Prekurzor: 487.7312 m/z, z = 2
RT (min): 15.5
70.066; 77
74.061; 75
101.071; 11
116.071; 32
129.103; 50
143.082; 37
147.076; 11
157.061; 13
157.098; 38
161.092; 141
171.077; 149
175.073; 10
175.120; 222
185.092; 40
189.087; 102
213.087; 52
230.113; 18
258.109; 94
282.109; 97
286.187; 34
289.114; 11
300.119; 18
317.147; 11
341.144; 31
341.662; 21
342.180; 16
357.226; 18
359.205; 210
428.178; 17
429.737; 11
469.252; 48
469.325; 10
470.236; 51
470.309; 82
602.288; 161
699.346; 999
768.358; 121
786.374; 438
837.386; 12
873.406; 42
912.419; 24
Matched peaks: 175.120 y1; 359.205 y3; 602.288 y5; 699.346 y6; 786.374 y7; 873.406 y8; 189.087 b2; 342.180 y3-17; 469.252 y4-18; 470.236 y4-17; 341.662 y6-17^2+; 768.358 y7-18; 171.077 b2-18; 258.109 b3-18; 74.061 a1; 161.092 a2; 147.076 int SS-28; 157.061 int SS-18; 157.098 int SP-28; 175.073 int SS; 185.092 int SP; 213.087 int PD; 282.109 int SPD-18; 300.119 int SPD; 341.144 int PDQ; 428.178 int SPDQ; 70.066 immonium P; 101.071 immonium Q
Candidate: TSSPDQPSR
ID confidence: 0.99
Modifications: none
Chemical formula: C38H63N13O17
Mass error: +1.4 ppm
Share of listed intensity explained: 90%
Taxon: Homo sapiens
Measured neutral mass: 973.448 Da
Order taken from the database: D5-Q6, P7-S8

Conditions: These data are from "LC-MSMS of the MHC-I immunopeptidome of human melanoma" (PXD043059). Material from Homo sapiens was analysed. Experimental condition: extract: MHC class I immunoprecipitated peptides. Digestion protocol: none (no protease). Mass spectrometer: orbitrap.